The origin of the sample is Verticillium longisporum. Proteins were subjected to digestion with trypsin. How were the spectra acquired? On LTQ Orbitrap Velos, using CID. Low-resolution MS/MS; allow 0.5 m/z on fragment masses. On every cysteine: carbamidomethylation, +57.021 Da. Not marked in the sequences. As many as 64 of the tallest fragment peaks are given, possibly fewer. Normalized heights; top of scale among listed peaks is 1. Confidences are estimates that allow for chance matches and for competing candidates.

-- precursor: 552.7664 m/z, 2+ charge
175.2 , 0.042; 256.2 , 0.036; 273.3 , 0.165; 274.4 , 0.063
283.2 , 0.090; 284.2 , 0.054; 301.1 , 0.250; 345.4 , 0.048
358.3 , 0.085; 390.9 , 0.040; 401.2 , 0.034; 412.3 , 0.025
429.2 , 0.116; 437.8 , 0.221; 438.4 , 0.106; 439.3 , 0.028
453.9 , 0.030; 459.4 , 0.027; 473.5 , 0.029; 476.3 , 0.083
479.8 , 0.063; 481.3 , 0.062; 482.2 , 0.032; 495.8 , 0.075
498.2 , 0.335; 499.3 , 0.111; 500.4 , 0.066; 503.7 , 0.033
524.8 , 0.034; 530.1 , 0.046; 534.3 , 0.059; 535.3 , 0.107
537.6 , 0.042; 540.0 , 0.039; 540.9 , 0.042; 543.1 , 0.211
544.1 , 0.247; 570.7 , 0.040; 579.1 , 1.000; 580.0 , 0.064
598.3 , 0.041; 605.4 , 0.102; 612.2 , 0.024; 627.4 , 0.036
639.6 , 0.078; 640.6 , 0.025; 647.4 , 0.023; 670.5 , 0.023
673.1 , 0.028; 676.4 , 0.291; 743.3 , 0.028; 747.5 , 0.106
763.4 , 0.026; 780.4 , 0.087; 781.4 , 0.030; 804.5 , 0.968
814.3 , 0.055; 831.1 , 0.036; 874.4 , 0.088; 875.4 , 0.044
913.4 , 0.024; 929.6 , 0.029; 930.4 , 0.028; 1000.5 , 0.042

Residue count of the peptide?
Length: 10 residues.

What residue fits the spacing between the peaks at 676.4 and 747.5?
For a gap of 71.1, the match is alanine (A), with residue mass 71.0.

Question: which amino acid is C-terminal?
Arginine, written R.

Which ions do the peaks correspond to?
mz,ion
175.2,y1 +R
345.4,y3 +AV
476.3,y4 +M
605.4,y5 +E
676.4,y6 +A
747.5,y7 +A
804.5,y8 +G
301.1,b2 +NW
358.3,b3 +G
429.2,b4 +A
459.4,y4-NH3
283.2,b2-H2O
412.3,b4-NH3
743.3,b7-NH3
814.3,b8-NH3
913.4,b9-NH3
273.3,a2
401.2,a4
544.1,p-H2O^2

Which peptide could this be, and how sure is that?
NWGAAEMAVR
Match confidence: 0.99

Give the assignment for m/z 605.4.
The peak at m/z 605.4 is assigned to y5, which represents the last 5 residues (EMAVR), charge 1+.

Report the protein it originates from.
Uncharacterized protein (BN1723_002908, A0A0G4LLA6), residues 249 to 258 (not unique: other genes encoding it, 3).